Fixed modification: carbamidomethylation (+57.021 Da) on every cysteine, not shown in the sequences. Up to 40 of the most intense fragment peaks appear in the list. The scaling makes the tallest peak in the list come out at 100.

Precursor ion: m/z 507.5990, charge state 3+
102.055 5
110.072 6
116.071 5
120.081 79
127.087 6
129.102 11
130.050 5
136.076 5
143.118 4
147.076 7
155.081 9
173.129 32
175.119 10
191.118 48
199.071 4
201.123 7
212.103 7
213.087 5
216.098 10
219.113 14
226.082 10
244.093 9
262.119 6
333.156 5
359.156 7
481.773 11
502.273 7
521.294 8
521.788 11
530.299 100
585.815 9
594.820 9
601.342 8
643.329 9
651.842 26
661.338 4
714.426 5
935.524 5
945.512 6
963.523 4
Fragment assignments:
| m/z | ion |
|---|---|
| 175.119 | y1 +R |
| 481.773 | y9^2+ |
| 530.299 | y10^2+ +P |
| 594.820 | y11^2+ +E |
| 651.842 | y12^2+ +N |
| 219.113 | b2 +AF |
| 333.156 | b3 +N |
| 502.273 | y4-NH3 |
| 601.342 | y5-NH3 |
| 714.426 | y6-NH3 |
| 945.512 | y9-NH3 |
| 521.294 | y10-H2O^2+ |
| 521.788 | y10-NH3^2+ |
| 585.815 | y11-H2O^2+ |
| 643.329 | y12-NH3^2+ |
| 191.118 | a2 |
| 127.087 | internal PG-CO |
| 155.081 | internal PG |
| 173.129 | internal SL-CO |
| 201.123 | internal SL |
| 216.098 | internal NE-CO |
| 226.082 | internal NE-H2O |
| 244.093 | internal NE |
| 262.119 | internal FN |
| 102.055 | immonium E |
| 120.081 | immonium F |
Plausible peptides:
1. AFNEPGSSLVSRTR, 0.90
PTMs: none; Precursor mass error: +0.6 ppm; Share of listed intensity explained: 85%; Bond coverage: 5 of 13; Measured neutral mass: 1519.775 Da; Stretches of unproven order: A1-F2, G6-T13

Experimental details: Organism of origin: Homo sapiens. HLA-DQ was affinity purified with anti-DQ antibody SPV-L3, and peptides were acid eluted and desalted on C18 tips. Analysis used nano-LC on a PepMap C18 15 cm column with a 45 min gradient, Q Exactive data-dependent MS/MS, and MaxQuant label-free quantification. Experimental condition: strain: EBV-transformed B-lymphoblastoid cell line; material: cells; medium: RPMI with 10% fetal calf serum; extract: HLA-DQ bound peptides, anti-DQ affinity purification and acid elution; method: nano-LC C18, Q Exactive data-dependent acquisition, positive mode. Spectra were acquired by HCD fragmentation.